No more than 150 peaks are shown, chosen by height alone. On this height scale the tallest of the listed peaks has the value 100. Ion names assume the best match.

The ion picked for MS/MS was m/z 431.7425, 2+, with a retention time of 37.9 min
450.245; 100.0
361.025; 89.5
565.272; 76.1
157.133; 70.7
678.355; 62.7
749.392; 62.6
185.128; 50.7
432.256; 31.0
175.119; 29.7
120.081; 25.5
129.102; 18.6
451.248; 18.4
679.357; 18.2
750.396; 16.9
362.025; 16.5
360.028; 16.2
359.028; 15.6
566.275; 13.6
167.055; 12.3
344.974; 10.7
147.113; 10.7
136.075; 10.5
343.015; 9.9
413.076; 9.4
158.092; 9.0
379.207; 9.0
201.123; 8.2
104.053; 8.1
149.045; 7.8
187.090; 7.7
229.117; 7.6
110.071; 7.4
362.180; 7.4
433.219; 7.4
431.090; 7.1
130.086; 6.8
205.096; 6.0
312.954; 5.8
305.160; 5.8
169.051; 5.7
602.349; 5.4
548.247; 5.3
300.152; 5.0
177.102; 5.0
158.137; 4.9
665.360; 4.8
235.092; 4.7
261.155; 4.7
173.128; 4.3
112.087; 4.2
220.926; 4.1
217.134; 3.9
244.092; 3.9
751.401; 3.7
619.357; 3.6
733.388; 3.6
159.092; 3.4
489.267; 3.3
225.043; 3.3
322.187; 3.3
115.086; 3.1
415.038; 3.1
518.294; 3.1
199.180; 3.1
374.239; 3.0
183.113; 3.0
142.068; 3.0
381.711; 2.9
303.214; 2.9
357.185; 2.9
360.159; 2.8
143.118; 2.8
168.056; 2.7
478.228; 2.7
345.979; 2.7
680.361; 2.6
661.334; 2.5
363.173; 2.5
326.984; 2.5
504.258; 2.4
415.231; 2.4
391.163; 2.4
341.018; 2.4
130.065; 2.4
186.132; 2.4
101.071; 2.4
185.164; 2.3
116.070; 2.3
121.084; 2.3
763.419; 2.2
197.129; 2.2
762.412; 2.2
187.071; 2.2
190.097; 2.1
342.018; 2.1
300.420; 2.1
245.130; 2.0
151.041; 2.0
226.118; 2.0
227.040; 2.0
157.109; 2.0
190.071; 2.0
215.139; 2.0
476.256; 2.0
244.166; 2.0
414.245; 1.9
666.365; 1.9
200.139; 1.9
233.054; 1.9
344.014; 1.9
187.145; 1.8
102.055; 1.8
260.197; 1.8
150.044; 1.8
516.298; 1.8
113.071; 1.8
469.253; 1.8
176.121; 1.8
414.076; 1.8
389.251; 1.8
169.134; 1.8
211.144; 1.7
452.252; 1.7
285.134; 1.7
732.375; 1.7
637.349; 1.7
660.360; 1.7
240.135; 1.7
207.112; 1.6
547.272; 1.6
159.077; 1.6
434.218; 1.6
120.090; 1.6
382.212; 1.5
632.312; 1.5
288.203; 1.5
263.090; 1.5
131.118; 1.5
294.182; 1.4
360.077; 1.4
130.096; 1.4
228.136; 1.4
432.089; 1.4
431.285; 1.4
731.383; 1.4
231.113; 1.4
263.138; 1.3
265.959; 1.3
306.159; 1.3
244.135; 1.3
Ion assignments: y1 +R (175.119), y2 +F (322.187), y3 +G (379.207), y4 +A (450.245), y5 +D (565.272), y6 +I (678.355), y7 +A (749.392), b2 +IA (185.128), y1-H2O (157.109), y1-NH3 (158.092), y2-NH3 (305.160), y3-NH3 (362.180), y5-NH3 (548.247), y6-NH3 (661.334), y7-H2O (731.383), a2 (157.133), int DA-CO (159.077), int GF-CO (177.102), int DA (187.071), int ID-CO (201.123), int GF (205.096), int ID (229.117), int DAG (244.092), int AID (300.152), int DAGF (391.163), imm(R-NH3) (112.087), imm(F) (120.081), imm(F) M+1 (121.084), a2 M+1 (158.137), y1 M+1 (176.121), b2 M+1 (186.132), y4 M+1 (451.248), y4 M+2 (452.252), y5 M+1 (566.275), y6 M+1 (679.357), y6 M+2 (680.361), y7 M+1 (750.396), y7 M+2 (751.401)
First choice: IAIDAGFR
Estimated confidence: 0.99
Other candidates: none found
Modifications: none; Mass error: -0.5 ppm; Backbone bonds with an ion: 7 of 7; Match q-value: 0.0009; Order taken from the database: none

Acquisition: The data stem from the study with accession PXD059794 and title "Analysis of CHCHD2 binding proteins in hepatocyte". The origin of the sample is Mus musculus. Recorded for this sample: material: primary hepatocytes; genotype: overexpression of human CHCHD2 (adenovirus); extract: co-immunoprecipitation eluate. Proteolysis: trypsin. The measurements were made on Q Exactive HF.